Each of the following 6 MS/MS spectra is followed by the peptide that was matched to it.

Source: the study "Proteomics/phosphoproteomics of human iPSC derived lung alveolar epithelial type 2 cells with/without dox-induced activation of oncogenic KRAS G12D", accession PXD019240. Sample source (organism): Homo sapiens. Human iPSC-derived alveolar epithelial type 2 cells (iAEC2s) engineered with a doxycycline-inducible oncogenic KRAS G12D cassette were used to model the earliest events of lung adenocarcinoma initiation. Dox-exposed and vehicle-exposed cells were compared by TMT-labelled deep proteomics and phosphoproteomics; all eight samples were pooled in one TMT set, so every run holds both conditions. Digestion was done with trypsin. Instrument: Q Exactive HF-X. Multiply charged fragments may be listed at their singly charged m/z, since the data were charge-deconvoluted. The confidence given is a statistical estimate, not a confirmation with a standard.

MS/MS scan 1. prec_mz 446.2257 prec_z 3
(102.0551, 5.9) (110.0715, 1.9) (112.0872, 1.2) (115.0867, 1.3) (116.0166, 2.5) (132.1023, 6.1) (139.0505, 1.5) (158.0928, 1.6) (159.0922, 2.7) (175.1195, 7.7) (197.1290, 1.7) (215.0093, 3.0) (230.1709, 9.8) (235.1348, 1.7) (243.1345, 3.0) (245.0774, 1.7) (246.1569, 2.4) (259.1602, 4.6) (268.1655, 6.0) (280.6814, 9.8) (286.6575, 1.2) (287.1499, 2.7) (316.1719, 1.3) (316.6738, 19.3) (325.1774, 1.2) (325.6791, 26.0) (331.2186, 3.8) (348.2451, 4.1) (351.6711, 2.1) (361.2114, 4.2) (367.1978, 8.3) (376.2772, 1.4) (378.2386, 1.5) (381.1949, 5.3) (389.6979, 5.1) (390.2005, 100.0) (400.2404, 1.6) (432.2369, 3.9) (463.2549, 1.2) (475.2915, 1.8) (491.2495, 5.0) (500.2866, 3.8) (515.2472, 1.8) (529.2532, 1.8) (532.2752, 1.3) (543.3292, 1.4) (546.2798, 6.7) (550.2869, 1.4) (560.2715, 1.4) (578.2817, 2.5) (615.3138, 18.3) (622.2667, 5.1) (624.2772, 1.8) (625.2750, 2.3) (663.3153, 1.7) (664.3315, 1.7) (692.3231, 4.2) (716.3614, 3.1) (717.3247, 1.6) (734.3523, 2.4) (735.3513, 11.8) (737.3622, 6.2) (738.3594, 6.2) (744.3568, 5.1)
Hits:
1) [TMT6plex]-TC[Carbamidomethyl]SNVNWAR (confidence 90%)
Source protein: Zinc finger Ran-binding domain-containing protein 2 (ZRANB2, O95218) | Observed mass: 1335.655 Da
Peak assignments:
(102.0551, 5.9)[unknown] (110.0715, 1.9)[unknown] (112.0872, 1.2)[imm(R-NH3)] (115.0867, 1.3)[unknown] (116.0166, 2.5)[unknown] (132.1023, 6.1)[unknown] (139.0505, 1.5)[unknown] (158.0928, 1.6)[y1-NH3] (159.0922, 2.7)[imm(W)] (175.1195, 7.7)[y1] (197.1290, 1.7)[unknown] (215.0093, 3.0)[unknown] (230.1709, 9.8)[cleaved tag] (235.1348, 1.7)[unknown] (243.1345, 3.0)[unknown] (245.0774, 1.7)[unknown] (246.1569, 2.4)[y2] (259.1602, 4.6)[unknown] (268.1655, 6.0)[unknown] (280.6814, 9.8)[unknown] (286.6575, 1.2)[unknown] (287.1499, 2.7)[unknown] (316.1719, 1.3)[unknown] (316.6738, 19.3)[unknown] (325.1774, 1.2)[unknown] (325.6791, 26.0)[unknown] (331.2186, 3.8)[b1] (348.2451, 4.1)[unknown] (351.6711, 2.1)[unknown] (361.2114, 4.2)[unknown] (367.1978, 8.3)[unknown] (376.2772, 1.4)[unknown] (378.2386, 1.5)[unknown] (381.1949, 5.3)[unknown] (389.6979, 5.1)[unknown] (390.2005, 100.0)[unknown] (400.2404, 1.6)[unknown] (432.2369, 3.9)[y3] (463.2549, 1.2)[a2] (475.2915, 1.8)[unknown] (491.2495, 5.0)[b2] (500.2866, 3.8)[unknown] (515.2472, 1.8)[unknown] (529.2532, 1.8)[y4-NH3] (532.2752, 1.3)[unknown] (543.3292, 1.4)[unknown] (546.2798, 6.7)[y4] (550.2869, 1.4)[a3] (560.2715, 1.4)[b3-H2O] (578.2817, 2.5)[b3] (615.3138, 18.3)[unknown] (622.2667, 5.1)[unknown] (624.2772, 1.8)[unknown] (625.2750, 2.3)[unknown] (663.3153, 1.7)[unknown] (664.3315, 1.7)[a4] (692.3231, 4.2)[b4] (716.3614, 3.1)[unknown] (717.3247, 1.6)[unknown] (734.3523, 2.4)[unknown] (735.3513, 11.8)[unknown] (737.3622, 6.2)[unknown] (738.3594, 6.2)[unknown] (744.3568, 5.1)[unknown]

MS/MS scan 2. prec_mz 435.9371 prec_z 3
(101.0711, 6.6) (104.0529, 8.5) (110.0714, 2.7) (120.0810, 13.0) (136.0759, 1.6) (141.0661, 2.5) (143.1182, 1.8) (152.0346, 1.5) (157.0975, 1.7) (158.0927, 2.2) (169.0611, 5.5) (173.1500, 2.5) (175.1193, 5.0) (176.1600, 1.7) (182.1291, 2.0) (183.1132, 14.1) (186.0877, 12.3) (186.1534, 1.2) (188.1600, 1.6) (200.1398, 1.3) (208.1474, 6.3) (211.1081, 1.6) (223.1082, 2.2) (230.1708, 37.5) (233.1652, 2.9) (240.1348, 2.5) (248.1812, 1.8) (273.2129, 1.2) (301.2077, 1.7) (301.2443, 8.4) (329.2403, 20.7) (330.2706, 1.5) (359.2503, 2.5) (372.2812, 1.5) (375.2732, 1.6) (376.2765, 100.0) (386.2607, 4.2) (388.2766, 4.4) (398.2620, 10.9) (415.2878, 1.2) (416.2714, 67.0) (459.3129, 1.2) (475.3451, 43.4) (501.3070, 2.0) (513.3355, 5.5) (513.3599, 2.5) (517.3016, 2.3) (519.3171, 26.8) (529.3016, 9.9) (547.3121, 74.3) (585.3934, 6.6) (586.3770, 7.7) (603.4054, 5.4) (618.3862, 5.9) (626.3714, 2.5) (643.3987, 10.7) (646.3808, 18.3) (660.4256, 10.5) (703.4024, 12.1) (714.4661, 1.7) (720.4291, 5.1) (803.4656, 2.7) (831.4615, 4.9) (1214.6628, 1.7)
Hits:
1) [TMT6plex]-VSMVGQVK[TMT6plex] (confidence 99%)
Source protein: Protein phosphatase methylesterase 1 (PPME1, Q9Y570) | Observed mass: 1304.789 Da
Peak assignments:
(101.0711, 6.6)[imm(Q)] (104.0529, 8.5)[imm(M)] (110.0714, 2.7)[unknown] (120.0810, 13.0)[unknown] (136.0759, 1.6)[unknown] (141.0661, 2.5)[unknown] (143.1182, 1.8)[unknown] (152.0346, 1.5)[unknown] (157.0975, 1.7)[VG internal] (158.0927, 2.2)[GQ-CO internal] (169.0611, 5.5)[unknown] (173.1500, 2.5)[unknown] (175.1193, 5.0)[unknown] (176.1600, 1.7)[unknown] (182.1291, 2.0)[unknown] (183.1132, 14.1)[unknown] (186.0877, 12.3)[GQ internal] (186.1534, 1.2)[unknown] (188.1600, 1.6)[unknown] (200.1398, 1.3)[unknown] (208.1474, 6.3)[unknown] (211.1081, 1.6)[unknown] (223.1082, 2.2)[unknown] (230.1708, 37.5)[cleaved tag] (233.1652, 2.9)[unknown] (240.1348, 2.5)[unknown] (248.1812, 1.8)[unknown] (273.2129, 1.2)[unknown] (301.2077, 1.7)[unknown] (301.2443, 8.4)[a1] (329.2403, 20.7)[b1] (330.2706, 1.5)[unknown] (359.2503, 2.5)[y1-NH3] (372.2812, 1.5)[unknown] (375.2732, 1.6)[unknown] (376.2765, 100.0)[y1] (386.2607, 4.2)[unknown] (388.2766, 4.4)[a2] (398.2620, 10.9)[b2-H2O] (415.2878, 1.2)[unknown] (416.2714, 67.0)[b2] (459.3129, 1.2)[unknown] (475.3451, 43.4)[y2] (501.3070, 2.0)[unknown] (513.3355, 5.5)[unknown] (513.3599, 2.5)[unknown] (517.3016, 2.3)[unknown] (519.3171, 26.8)[a3] (529.3016, 9.9)[b3-H2O] (547.3121, 74.3)[b3] (585.3934, 6.6)[y3-H2O] (586.3770, 7.7)[y3-NH3] (603.4054, 5.4)[y3] (618.3862, 5.9)[a4] (626.3714, 2.5)[unknown] (643.3987, 10.7)[y4-NH3] (646.3808, 18.3)[b4] (660.4256, 10.5)[y4] (703.4024, 12.1)[b5] (714.4661, 1.7)[unknown] (720.4291, 5.1)[unknown] (803.4656, 2.7)[a6] (831.4615, 4.9)[b6] (1214.6628, 1.7)[unknown]

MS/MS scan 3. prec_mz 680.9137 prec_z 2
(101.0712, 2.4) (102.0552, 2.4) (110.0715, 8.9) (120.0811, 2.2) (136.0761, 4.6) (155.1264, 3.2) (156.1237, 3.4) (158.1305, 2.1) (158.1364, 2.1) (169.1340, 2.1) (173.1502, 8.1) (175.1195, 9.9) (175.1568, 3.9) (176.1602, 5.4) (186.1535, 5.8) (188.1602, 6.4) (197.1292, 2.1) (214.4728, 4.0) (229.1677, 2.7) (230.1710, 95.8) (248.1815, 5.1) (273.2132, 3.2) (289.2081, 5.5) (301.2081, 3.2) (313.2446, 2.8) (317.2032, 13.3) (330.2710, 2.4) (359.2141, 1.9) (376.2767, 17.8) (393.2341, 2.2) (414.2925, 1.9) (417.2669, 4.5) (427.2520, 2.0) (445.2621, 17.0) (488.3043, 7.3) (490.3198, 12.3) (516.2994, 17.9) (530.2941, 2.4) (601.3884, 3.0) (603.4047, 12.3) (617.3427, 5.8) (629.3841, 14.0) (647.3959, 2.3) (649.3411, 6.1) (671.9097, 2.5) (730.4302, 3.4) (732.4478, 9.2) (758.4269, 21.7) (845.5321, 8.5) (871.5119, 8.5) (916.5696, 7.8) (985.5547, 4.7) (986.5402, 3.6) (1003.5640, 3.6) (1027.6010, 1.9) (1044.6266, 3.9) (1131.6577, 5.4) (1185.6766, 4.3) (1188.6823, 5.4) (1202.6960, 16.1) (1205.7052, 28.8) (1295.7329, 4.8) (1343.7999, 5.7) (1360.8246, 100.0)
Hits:
1) [TMT6plex]-SQALELNK[TMT6plex] (confidence 99%)
Source protein: E3 ubiquitin-protein ligase BRE1B (RNF40, O75150) | Observed mass: 1359.813 Da
Peak assignments:
(101.0712, 2.4)[imm(Q)] (102.0552, 2.4)[imm(E)] (110.0715, 8.9)[unknown] (120.0811, 2.2)[unknown] (136.0761, 4.6)[unknown] (155.1264, 3.2)[unknown] (156.1237, 3.4)[unknown] (158.1305, 2.1)[unknown] (158.1364, 2.1)[unknown] (169.1340, 2.1)[unknown] (173.1502, 8.1)[unknown] (175.1195, 9.9)[unknown] (175.1568, 3.9)[unknown] (176.1602, 5.4)[unknown] (186.1535, 5.8)[unknown] (188.1602, 6.4)[unknown] (197.1292, 2.1)[unknown] (214.4728, 4.0)[unknown] (229.1677, 2.7)[unknown] (230.1710, 95.8)[cleaved tag] (248.1815, 5.1)[unknown] (273.2132, 3.2)[unknown] (289.2081, 5.5)[a1] (301.2081, 3.2)[unknown] (313.2446, 2.8)[unknown] (317.2032, 13.3)[b1] (330.2710, 2.4)[unknown] (359.2141, 1.9)[unknown] (376.2767, 17.8)[y1] (393.2341, 2.2)[unknown] (414.2925, 1.9)[unknown] (417.2669, 4.5)[a2] (427.2520, 2.0)[b2-H2O] (445.2621, 17.0)[b2] (488.3043, 7.3)[a3] (490.3198, 12.3)[y2] (516.2994, 17.9)[b3] (530.2941, 2.4)[unknown] (601.3884, 3.0)[a4] (603.4047, 12.3)[y3] (617.3427, 5.8)[unknown] (629.3841, 14.0)[b4] (647.3959, 2.3)[unknown] (649.3411, 6.1)[unknown] (671.9097, 2.5)[parent-H2O 2+] (730.4302, 3.4)[a5] (732.4478, 9.2)[y4] (758.4269, 21.7)[b5] (845.5321, 8.5)[y5] (871.5119, 8.5)[b6] (916.5696, 7.8)[y6] (985.5547, 4.7)[b7] (986.5402, 3.6)[unknown] (1003.5640, 3.6)[unknown] (1027.6010, 1.9)[y7-NH3] (1044.6266, 3.9)[y7] (1131.6577, 5.4)[unknown] (1185.6766, 4.3)[unknown] (1188.6823, 5.4)[unknown] (1202.6960, 16.1)[unknown] (1205.7052, 28.8)[unknown] (1295.7329, 4.8)[unknown] (1343.7999, 5.7)[unknown] (1360.8246, 100.0)[parent]

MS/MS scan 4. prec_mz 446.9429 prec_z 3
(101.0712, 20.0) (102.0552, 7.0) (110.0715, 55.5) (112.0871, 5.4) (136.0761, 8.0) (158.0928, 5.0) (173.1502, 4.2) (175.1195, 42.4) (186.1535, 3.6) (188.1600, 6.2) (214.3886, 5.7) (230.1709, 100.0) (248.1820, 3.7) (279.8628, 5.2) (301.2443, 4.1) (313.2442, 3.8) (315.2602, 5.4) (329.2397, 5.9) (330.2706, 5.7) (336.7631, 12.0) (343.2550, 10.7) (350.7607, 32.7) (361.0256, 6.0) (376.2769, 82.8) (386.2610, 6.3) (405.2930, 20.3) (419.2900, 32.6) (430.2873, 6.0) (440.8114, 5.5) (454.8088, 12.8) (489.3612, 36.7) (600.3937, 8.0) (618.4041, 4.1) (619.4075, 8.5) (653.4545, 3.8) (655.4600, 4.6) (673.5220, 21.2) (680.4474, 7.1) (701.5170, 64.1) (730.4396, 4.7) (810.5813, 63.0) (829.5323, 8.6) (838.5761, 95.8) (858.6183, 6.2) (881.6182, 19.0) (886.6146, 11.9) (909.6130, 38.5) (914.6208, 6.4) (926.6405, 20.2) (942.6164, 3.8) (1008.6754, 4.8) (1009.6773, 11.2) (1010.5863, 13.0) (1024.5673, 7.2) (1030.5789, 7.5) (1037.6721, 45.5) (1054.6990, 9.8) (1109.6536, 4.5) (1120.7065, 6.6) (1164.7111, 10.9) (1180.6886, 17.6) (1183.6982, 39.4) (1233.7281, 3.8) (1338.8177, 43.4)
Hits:
1) [TMT6plex]-VTVK[TMT6plex]YDR (confidence 90%)
Observed mass: 1337.807 Da
Peak assignments:
(101.0712, 20.0)[unknown] (102.0552, 7.0)[unknown] (110.0715, 55.5)[unknown] (112.0871, 5.4)[imm(R-NH3)] (136.0761, 8.0)[imm(Y)] (158.0928, 5.0)[y1-NH3] (173.1502, 4.2)[unknown] (175.1195, 42.4)[y1] (186.1535, 3.6)[unknown] (188.1600, 6.2)[unknown] (214.3886, 5.7)[unknown] (230.1709, 100.0)[cleaved tag] (248.1820, 3.7)[unknown] (279.8628, 5.2)[unknown] (301.2443, 4.1)[a1] (313.2442, 3.8)[unknown] (315.2602, 5.4)[unknown] (329.2397, 5.9)[b1] (330.2706, 5.7)[unknown] (336.7631, 12.0)[unknown] (343.2550, 10.7)[unknown] (350.7607, 32.7)[unknown] (361.0256, 6.0)[unknown] (376.2769, 82.8)[unknown] (386.2610, 6.3)[unknown] (405.2930, 20.3)[unknown] (419.2900, 32.6)[unknown] (430.2873, 6.0)[b2] (440.8114, 5.5)[unknown] (454.8088, 12.8)[unknown] (489.3612, 36.7)[unknown] (600.3937, 8.0)[unknown] (618.4041, 4.1)[unknown] (619.4075, 8.5)[unknown] (653.4545, 3.8)[unknown] (655.4600, 4.6)[unknown] (673.5220, 21.2)[unknown] (680.4474, 7.1)[unknown] (701.5170, 64.1)[unknown] (730.4396, 4.7)[unknown] (810.5813, 63.0)[unknown] (829.5323, 8.6)[unknown] (838.5761, 95.8)[unknown] (858.6183, 6.2)[a4] (881.6182, 19.0)[unknown] (886.6146, 11.9)[b4] (909.6130, 38.5)[unknown] (914.6208, 6.4)[unknown] (926.6405, 20.2)[unknown] (942.6164, 3.8)[unknown] (1008.6754, 4.8)[unknown] (1009.6773, 11.2)[unknown] (1010.5863, 13.0)[y6] (1024.5673, 7.2)[unknown] (1030.5789, 7.5)[unknown] (1037.6721, 45.5)[unknown] (1054.6990, 9.8)[unknown] (1109.6536, 4.5)[unknown] (1120.7065, 6.6)[unknown] (1164.7111, 10.9)[b6] (1180.6886, 17.6)[unknown] (1183.6982, 39.4)[unknown] (1233.7281, 3.8)[unknown] (1338.8177, 43.4)[parent]

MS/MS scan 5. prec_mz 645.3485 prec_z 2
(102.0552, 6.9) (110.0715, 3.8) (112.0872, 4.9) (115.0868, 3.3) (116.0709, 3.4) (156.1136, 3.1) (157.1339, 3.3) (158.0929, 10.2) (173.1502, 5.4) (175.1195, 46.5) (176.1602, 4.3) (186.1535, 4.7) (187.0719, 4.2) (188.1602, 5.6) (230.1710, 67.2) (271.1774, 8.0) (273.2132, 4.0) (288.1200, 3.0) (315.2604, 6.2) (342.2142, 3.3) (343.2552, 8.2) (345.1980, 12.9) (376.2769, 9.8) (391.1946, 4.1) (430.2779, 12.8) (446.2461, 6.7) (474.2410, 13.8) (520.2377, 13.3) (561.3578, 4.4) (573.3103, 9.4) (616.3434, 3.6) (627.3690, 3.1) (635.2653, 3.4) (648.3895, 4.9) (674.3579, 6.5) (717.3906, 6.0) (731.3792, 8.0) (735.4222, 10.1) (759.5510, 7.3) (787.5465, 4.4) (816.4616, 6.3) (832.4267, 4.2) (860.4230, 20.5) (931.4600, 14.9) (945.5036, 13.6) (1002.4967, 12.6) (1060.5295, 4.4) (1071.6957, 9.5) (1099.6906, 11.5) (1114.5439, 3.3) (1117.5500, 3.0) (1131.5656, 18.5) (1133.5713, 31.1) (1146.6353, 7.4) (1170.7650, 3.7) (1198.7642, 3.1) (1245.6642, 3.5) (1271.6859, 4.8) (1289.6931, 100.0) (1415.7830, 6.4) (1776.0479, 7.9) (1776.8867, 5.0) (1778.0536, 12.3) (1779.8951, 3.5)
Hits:
1) [TMT6plex]-DEVTGEAALR (confidence 99%)
Source protein: Tether containing UBX domain for GLUT4 (ASPSCR1, Q9BZE9) | Observed mass: 1288.682 Da
Peak assignments:
(102.0552, 6.9)[imm(E)] (110.0715, 3.8)[unknown] (112.0872, 4.9)[imm(R-NH3)] (115.0868, 3.3)[unknown] (116.0709, 3.4)[unknown] (156.1136, 3.1)[unknown] (157.1339, 3.3)[unknown] (158.0929, 10.2)[y1-NH3] (173.1502, 5.4)[unknown] (175.1195, 46.5)[y1] (176.1602, 4.3)[unknown] (186.1535, 4.7)[unknown] (187.0719, 4.2)[unknown] (188.1602, 5.6)[unknown] (230.1710, 67.2)[cleaved tag] (271.1774, 8.0)[y2-NH3] (273.2132, 4.0)[unknown] (288.1200, 3.0)[TGE internal] (315.2604, 6.2)[unknown] (342.2142, 3.3)[y3-NH3] (343.2552, 8.2)[unknown] (345.1980, 12.9)[b1] (376.2769, 9.8)[unknown] (391.1946, 4.1)[unknown] (430.2779, 12.8)[y4] (446.2461, 6.7)[a2] (474.2410, 13.8)[b2] (520.2377, 13.3)[unknown] (561.3578, 4.4)[unknown] (573.3103, 9.4)[b3] (616.3434, 3.6)[y6] (627.3690, 3.1)[unknown] (635.2653, 3.4)[unknown] (648.3895, 4.9)[unknown] (674.3579, 6.5)[b4] (717.3906, 6.0)[y7] (731.3792, 8.0)[b5] (735.4222, 10.1)[unknown] (759.5510, 7.3)[unknown] (787.5465, 4.4)[unknown] (816.4616, 6.3)[y8] (832.4267, 4.2)[a6] (860.4230, 20.5)[b6] (931.4600, 14.9)[b7] (945.5036, 13.6)[y9] (1002.4967, 12.6)[b8] (1060.5295, 4.4)[unknown] (1071.6957, 9.5)[unknown] (1099.6906, 11.5)[unknown] (1114.5439, 3.3)[unknown] (1117.5500, 3.0)[unknown] (1131.5656, 18.5)[unknown] (1133.5713, 31.1)[unknown] (1146.6353, 7.4)[unknown] (1170.7650, 3.7)[unknown] (1198.7642, 3.1)[unknown] (1245.6642, 3.5)[unknown] (1271.6859, 4.8)[unknown] (1289.6931, 100.0)[parent] (1415.7830, 6.4)[unknown] (1776.0479, 7.9)[unknown] (1776.8867, 5.0)[unknown] (1778.0536, 12.3)[unknown] (1779.8951, 3.5)[unknown]

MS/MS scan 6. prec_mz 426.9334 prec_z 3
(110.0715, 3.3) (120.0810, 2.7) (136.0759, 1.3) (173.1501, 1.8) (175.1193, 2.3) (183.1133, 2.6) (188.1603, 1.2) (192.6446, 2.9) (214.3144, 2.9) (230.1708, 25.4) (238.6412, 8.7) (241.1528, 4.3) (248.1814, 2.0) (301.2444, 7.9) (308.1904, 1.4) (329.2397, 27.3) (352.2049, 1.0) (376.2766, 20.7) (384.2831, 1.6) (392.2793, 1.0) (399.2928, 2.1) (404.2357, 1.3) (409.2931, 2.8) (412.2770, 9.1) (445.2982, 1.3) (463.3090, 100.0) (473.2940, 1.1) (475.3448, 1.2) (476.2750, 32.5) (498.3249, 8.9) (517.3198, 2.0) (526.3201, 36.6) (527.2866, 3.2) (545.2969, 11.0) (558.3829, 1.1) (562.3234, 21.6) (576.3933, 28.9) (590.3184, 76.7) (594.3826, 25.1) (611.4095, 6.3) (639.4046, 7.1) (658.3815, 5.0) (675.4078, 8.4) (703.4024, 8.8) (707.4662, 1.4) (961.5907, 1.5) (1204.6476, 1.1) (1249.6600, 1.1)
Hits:
1) [TMT6plex]-VM[Oxidation]NLISK[TMT6plex] (confidence 99%)
Observed mass: 1277.778 Da
Peak assignments:
(110.0715, 3.3)[unknown] (120.0810, 2.7)[unknown] (136.0759, 1.3)[unknown] (173.1501, 1.8)[unknown] (175.1193, 2.3)[unknown] (183.1133, 2.6)[unknown] (188.1603, 1.2)[unknown] (192.6446, 2.9)[unknown] (214.3144, 2.9)[unknown] (230.1708, 25.4)[cleaved tag] (238.6412, 8.7)[unknown] (241.1528, 4.3)[unknown] (248.1814, 2.0)[unknown] (301.2444, 7.9)[a1] (308.1904, 1.4)[unknown] (329.2397, 27.3)[b1] (352.2049, 1.0)[unknown] (376.2766, 20.7)[y1] (384.2831, 1.6)[unknown] (392.2793, 1.0)[unknown] (399.2928, 2.1)[unknown] (404.2357, 1.3)[unknown] (409.2931, 2.8)[unknown] (412.2770, 9.1)[b2-CH4SO] (445.2982, 1.3)[y2-H2O] (463.3090, 100.0)[y2] (473.2940, 1.1)[unknown] (475.3448, 1.2)[unknown] (476.2750, 32.5)[b2] (498.3249, 8.9)[unknown] (517.3198, 2.0)[unknown] (526.3201, 36.6)[b3-CH4SO] (527.2866, 3.2)[unknown] (545.2969, 11.0)[unknown] (558.3829, 1.1)[y3-H2O] (562.3234, 21.6)[a3] (576.3933, 28.9)[y3] (590.3184, 76.7)[b3] (594.3826, 25.1)[unknown] (611.4095, 6.3)[unknown] (639.4046, 7.1)[b4-CH4SO] (658.3815, 5.0)[unknown] (675.4078, 8.4)[a4] (703.4024, 8.8)[b4] (707.4662, 1.4)[unknown] (961.5907, 1.5)[unknown] (1204.6476, 1.1)[unknown] (1249.6600, 1.1)[unknown]